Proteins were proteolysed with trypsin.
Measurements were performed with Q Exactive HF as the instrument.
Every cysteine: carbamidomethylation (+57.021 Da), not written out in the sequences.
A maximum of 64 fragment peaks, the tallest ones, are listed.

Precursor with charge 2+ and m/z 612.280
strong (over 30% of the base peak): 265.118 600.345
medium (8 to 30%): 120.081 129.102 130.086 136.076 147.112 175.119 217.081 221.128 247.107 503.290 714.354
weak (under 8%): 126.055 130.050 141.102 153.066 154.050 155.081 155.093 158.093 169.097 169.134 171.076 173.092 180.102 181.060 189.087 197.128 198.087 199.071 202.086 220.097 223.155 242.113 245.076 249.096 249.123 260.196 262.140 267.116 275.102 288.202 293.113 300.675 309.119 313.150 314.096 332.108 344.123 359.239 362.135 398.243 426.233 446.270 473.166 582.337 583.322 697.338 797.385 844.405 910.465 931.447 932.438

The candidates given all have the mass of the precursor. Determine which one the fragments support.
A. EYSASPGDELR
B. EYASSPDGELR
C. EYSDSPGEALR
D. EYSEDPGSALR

D fits best.

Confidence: near certain, 99%
Peaks accounted for:
mz,ion
175.119,y1 +R
288.202,y2 +L
359.239,y3 +A
446.270,y4 +S
503.290,y5 +G
600.345,y6 +P
300.675,y6++
844.405,y8 +ED
931.447,y9 +S
293.113,b2 +EY
158.093,y1-NH3
582.337,y6-H2O
583.322,y6-NH3
275.102,b2-H2O
362.135,b3-H2O
265.118,a2
155.081,int. PG
189.087,int. SE-CO
199.071,int. SE-H2O
217.081,int. SE
242.113,int. PGS
245.076,int. ED
313.150,int. PGSA
314.096,int. SED-H2O
332.108,int. SED
426.233,int. PGSAL
136.076,Imm-Y